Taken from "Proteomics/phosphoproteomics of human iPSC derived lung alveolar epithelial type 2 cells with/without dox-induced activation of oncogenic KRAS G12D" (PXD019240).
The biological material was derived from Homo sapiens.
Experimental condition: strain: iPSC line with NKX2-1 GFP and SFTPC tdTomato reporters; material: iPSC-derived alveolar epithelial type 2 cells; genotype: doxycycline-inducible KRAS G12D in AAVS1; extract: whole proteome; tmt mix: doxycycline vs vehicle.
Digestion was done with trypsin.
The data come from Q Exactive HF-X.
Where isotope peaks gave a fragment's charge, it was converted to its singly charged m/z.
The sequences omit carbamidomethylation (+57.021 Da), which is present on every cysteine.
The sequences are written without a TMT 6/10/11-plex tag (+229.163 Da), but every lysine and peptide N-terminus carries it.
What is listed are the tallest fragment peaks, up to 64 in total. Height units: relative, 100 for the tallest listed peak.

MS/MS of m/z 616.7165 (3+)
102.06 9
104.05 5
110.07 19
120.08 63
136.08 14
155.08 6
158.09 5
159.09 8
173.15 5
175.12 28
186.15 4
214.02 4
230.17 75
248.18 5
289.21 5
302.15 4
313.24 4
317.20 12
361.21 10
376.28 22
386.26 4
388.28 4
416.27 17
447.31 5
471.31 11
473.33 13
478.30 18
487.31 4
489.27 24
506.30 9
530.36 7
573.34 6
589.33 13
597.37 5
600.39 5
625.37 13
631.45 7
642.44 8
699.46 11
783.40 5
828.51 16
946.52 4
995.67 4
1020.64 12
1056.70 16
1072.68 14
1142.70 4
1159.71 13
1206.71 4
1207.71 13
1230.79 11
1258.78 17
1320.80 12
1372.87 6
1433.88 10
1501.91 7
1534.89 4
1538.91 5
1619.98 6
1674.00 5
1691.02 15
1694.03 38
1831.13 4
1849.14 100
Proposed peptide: SVLIGEFLEKVR (near certain, 99%)
PTMs: only the fixed ones; Elemental formula: C80[13C]8H148N18[15N]2O22; Calculated monoisotopic mass: 1847.1286 Da; Bonds covered: 7 of 11; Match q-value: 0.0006; From protein: mRNA cap guanine-N(7) methyltransferase (RNMT, O43148); Location: 181-192; Species: Homo sapiens; Residues the ladder does not order: F7-E9, K10-V11
Annotation: 102.06 imm E, 120.08 imm F, 158.09 y1-NH3, 175.12 y1, 230.17 intact tag, 289.21 a1, 317.20 b1, 388.28 a2, 416.27 b2, 478.30 y10+++, 600.39 int LEK, 631.45 y3, 642.44 b4, 699.46 b5, 828.51 b6, 1020.64 y6, 1206.71 y8